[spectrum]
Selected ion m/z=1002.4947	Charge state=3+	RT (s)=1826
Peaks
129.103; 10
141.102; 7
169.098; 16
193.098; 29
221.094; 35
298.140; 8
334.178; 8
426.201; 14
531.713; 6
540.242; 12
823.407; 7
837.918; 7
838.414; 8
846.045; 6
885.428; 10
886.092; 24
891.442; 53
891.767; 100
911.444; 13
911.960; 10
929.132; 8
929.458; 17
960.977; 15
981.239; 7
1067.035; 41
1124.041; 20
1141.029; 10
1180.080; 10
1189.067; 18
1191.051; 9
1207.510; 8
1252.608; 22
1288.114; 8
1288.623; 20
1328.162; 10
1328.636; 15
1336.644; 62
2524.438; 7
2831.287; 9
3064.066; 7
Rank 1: GYLPAEQNPDVFHGVGPFDRETGEVFK (prob. 0.90)
Modified residues: none
Elemental formula: C137H197N35O42
Precursor error: +8.9 ppm
Matched intensity: 51%
Protein match: 1-deoxy-D-xylulose-5-phosphate synthase (dxs, A0A8S0WGR8)
Protein positions: 284-310
Measured neutral mass: 3004.462 Da
Order not shown by the fragments: G1-Y2, E6-Q7, P9-D10, H13-K27
Peak identities: [(129.103, "y1-H2O"), (193.098, "a2"), (221.094, "b2"), (298.140, "internal PAE"), (334.178, "b3"), (426.201, "internal PAEQ"), (540.242, "internal PAEQN"), (837.918, "y15++"), (838.414, "y15++ M+1"), (911.444, "y16++"), (929.132, "y25+++"), (929.458, "y25+++ M+1"), (960.977, "y17++"), (1067.035, "y19++"), (1124.041, "y20++"), (1252.608, "y22++"), (1288.114, "y23++"), (1288.623, "y23++ M+1"), (1336.644, "y24++")]

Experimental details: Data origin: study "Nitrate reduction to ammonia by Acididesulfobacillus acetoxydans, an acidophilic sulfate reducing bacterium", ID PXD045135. The sample was obtained from Acididesulfobacillus acetoxydans. Experimental condition: strain: DSM 29876; material: cells; medium: anoxic basal medium with glycerol and yeast extract; time: mid-exponential phase; treatment: nitrate as electron acceptor (20 mM nitrate). The protease here was trypsin. These are HCD spectra acquired on Orbitrap Exploris 480.